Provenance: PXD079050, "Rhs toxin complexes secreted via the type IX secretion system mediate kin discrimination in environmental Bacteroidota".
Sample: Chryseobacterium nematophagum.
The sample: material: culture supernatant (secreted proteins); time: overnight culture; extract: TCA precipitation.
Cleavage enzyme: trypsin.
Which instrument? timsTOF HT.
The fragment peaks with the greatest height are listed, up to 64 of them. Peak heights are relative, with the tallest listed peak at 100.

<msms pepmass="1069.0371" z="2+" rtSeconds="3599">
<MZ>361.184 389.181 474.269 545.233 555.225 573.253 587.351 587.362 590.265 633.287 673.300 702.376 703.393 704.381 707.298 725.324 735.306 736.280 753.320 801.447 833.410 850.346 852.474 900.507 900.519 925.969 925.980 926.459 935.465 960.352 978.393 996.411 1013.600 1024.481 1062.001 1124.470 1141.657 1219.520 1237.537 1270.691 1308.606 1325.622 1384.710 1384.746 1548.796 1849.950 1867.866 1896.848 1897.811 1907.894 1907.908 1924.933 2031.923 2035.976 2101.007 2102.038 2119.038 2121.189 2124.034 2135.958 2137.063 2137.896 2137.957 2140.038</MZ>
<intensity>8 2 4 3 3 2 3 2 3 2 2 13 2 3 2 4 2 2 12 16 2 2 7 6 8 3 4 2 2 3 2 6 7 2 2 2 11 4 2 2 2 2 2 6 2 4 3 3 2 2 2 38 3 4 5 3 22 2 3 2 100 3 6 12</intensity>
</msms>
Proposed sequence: TWTSNYNEGALVVDLIDAR
Estimated confidence: 99%
Mods: none; Elemental formula: C94H145N25O32; Monoisotopic mass: 2136.0487 Da; Precursor error: +5.1 ppm; Matched intensity: 58%; Bond coverage: 14 of 18; Protein: DUF4136 domain-containing protein (D1632_07305, A0A3M7L9H9)
Ion assignments: 361.184 y3, 389.181 b3, 474.269 y4, 587.351 y5, 590.265 b5, 702.376 y6, 725.324 a6, 735.306 b6-H2O, 736.280 b6-NH3, 753.320 b6, 801.447 y7, 850.346 b7-NH3, 900.519 y8, 978.393 b8-H2O, 996.411 b8, 1013.600 y9, 1124.470 b10, 1141.657 y11, 1219.520 b11-H2O, 1237.537 b11, 1270.691 y12, 1384.746 y13, 1849.950 y17, 2035.976 y18, 2137.063 parent